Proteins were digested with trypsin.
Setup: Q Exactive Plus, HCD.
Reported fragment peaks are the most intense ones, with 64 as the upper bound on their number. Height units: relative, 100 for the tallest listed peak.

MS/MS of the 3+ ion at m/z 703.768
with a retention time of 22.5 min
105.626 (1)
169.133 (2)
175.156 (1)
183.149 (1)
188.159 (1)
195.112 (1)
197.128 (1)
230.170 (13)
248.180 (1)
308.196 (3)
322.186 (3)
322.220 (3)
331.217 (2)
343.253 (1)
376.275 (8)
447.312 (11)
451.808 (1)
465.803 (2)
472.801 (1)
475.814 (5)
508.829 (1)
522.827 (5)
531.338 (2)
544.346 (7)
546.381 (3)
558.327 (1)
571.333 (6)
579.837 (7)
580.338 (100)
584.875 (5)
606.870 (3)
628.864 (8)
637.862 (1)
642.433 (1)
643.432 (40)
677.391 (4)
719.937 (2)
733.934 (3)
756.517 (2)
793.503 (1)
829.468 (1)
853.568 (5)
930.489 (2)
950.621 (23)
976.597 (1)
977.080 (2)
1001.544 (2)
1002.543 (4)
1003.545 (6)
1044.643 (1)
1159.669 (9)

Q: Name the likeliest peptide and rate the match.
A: [TMT6plex]-TLK[TMT6plex]ENDPPIPVAK[TMT6plex]
P(correct): 0.99

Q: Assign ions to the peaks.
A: y1+ at 376.275 | y2+ at 447.312 | y3+ at 546.381 | y4+ at 643.432 | y4++ at 322.220 | y5+ at 756.517 | y6+ at 853.568 | y7+ at 950.621 | y7++ at 475.814 | b1+ at 331.217 | b4++ at 465.803 | b5+ at 1044.643 | b5++ at 522.827 | b6+ at 1159.669 | b6++ at 580.338 | b7++ at 628.864 | b8++ at 677.391 | b9++ at 733.934 | b6-H2O++ at 571.333 | internal PV-CO at 169.133 | internal PP at 195.112 | internal PV at 197.128 | internal PPI at 308.196 | cleaved tag at 230.170

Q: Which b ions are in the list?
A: b1, b4, b5, b6, b7, b8 and b9.